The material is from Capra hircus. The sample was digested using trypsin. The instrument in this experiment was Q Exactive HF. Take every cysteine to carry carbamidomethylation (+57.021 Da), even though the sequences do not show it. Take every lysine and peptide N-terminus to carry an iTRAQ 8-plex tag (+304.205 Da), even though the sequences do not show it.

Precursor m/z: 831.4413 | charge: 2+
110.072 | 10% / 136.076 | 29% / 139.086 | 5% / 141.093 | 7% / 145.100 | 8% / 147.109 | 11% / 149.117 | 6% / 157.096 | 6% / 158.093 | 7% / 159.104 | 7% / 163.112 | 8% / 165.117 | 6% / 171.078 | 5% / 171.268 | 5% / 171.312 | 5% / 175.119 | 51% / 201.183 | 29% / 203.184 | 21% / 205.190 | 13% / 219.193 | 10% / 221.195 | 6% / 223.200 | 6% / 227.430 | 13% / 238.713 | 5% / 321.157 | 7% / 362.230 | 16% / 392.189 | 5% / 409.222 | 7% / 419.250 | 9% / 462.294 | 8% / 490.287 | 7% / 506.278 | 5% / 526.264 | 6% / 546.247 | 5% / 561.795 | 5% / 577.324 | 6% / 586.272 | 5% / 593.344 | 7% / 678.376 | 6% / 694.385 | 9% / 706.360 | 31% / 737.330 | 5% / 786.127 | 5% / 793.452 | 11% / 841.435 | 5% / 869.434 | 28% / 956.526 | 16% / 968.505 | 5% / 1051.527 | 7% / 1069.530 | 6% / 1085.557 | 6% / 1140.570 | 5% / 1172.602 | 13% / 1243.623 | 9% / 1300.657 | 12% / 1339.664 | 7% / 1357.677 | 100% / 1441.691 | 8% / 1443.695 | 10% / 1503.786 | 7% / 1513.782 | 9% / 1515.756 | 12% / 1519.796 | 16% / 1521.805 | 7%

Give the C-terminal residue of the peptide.
Arginine, i.e. R.

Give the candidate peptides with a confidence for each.
  GGASEYVTALAYR, 0.99

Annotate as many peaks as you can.
136.076: imm Y, 158.093: y1-NH3, 175.119: y1, 321.157: y2-NH3, 362.230: b1, 392.189: y3-NH3, 409.222: y3, 419.250: b2, 462.294: a3, 490.287: b3, 577.324: b4, 593.344: y5, 694.385: y6, 706.360: b5, 793.452: y7, 841.435: a6, 869.434: b6, 956.526: y8, 968.505: b7, 1051.527: b8-H2O, 1069.530: b8, 1085.557: y9, 1140.570: b9, 1172.602: y10, 1243.623: y11, 1300.657: y12

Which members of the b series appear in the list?
b1, b2, b3, b4, b5, b6, b7, b8 and b9.